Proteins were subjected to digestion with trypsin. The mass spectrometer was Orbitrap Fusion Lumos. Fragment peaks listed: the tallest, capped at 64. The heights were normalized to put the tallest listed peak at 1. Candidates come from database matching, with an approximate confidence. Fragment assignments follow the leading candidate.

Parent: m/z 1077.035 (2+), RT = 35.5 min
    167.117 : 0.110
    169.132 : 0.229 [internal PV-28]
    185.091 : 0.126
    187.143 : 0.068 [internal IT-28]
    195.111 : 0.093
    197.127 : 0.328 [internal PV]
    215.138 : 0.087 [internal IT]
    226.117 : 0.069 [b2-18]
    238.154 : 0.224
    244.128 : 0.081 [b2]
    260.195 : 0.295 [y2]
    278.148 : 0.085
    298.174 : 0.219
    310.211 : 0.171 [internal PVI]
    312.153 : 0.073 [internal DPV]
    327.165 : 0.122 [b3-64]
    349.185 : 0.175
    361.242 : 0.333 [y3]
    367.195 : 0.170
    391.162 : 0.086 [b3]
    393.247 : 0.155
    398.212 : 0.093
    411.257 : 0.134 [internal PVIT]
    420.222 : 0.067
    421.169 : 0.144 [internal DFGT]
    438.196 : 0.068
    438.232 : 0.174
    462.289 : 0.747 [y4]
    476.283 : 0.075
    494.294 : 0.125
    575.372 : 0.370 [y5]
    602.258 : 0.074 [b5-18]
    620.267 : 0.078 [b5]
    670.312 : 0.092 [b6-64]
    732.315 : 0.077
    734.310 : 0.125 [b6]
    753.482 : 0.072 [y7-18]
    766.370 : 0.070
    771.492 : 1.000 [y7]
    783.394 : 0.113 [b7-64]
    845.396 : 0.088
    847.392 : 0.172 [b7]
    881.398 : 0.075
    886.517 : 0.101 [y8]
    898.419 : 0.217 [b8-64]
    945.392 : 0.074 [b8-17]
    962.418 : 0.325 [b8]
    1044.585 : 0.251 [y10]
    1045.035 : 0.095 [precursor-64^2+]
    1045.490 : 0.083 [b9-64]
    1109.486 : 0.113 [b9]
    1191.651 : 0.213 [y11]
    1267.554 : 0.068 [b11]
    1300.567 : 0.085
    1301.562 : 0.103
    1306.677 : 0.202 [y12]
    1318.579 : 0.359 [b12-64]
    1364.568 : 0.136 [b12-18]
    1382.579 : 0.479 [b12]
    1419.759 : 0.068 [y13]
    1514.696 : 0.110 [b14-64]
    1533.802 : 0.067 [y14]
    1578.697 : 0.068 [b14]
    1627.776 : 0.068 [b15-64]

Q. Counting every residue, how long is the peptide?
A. Residue count: 19.

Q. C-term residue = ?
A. K (lysine).

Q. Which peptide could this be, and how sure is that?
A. KDM(ox)QTNLDFGTDPVITTLK
Assignment confidence: firm

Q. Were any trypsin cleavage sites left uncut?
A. Number missed: 1, directly after K1.

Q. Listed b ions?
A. b2, b3, b5, b6, b7, b8, b9, b11, b12 and b14.